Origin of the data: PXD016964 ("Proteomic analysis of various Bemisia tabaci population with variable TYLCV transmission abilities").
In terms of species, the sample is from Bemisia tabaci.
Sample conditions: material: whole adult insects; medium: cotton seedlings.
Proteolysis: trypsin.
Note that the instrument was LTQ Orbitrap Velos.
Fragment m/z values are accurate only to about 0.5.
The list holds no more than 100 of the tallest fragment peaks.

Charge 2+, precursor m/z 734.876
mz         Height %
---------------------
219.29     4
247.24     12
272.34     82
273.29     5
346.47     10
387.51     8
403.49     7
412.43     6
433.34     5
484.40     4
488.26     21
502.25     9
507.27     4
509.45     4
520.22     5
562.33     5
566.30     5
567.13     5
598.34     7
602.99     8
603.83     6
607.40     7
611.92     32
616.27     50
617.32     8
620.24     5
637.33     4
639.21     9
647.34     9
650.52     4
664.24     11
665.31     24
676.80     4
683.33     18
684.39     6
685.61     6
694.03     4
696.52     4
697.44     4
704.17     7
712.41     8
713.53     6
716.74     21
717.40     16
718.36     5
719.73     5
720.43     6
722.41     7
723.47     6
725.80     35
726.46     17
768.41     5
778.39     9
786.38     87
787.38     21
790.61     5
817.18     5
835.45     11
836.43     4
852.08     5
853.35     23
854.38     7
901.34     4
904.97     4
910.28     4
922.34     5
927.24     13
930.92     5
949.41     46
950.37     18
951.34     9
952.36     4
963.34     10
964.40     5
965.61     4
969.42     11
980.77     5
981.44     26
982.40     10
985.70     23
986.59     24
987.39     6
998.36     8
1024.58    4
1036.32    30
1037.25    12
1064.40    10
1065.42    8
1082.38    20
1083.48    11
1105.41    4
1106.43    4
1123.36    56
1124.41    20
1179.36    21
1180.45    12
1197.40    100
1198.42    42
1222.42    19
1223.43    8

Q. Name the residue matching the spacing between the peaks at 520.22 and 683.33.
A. The residue matching the gap of 163.11 is tyrosine (Y), residue mass 163.06.

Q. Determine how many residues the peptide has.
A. 13 residues long.

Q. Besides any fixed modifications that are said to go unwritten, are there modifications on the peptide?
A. No reportable modification.

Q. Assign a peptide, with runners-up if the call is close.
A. VFVSSYGLQTDPR
Estimated confidence: 99%

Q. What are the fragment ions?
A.
247.24,b2+
272.34,y2+
433.34,b4+
488.26,y4+
502.25,b5-H2O+
520.22,b5+
611.92,y11++
616.27,y5+
617.32,y5+ M+1
665.31,b6-H2O+
683.33,b6+
684.39,b6+ M+1
722.41,b7-H2O+
725.80,p-H2O++
768.41,y7-H2O+
786.38,y7+
787.38,y7+ M+1
835.45,b8-H2O+
836.43,b8-H2O+ M+1
853.35,b8+
854.38,b8+ M+1
949.41,y8+
950.37,y8+ M+1
963.34,b9-H2O+
981.44,b9+
982.40,b9+ M+1
1036.32,y9+
1037.25,y9+ M+1
1064.40,b10-H2O+
1065.42,b10-H2O+ M+1
1082.38,b10+
1083.48,b10+ M+1
1105.41,y10-H2O+
1106.43,y10-NH3+
1123.36,y10+
1124.41,y10+ M+1
1179.36,b11-H2O+
1197.40,b11+
1198.42,b11+ M+1
1222.42,y11+
1223.43,y11+ M+1

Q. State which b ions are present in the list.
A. b2, b4, b5, b6, b8, b9, b10 and b11.

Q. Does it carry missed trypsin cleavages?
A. There are none.

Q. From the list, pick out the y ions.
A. y2, y4, y5, y7, y8, y9, y10 and y11.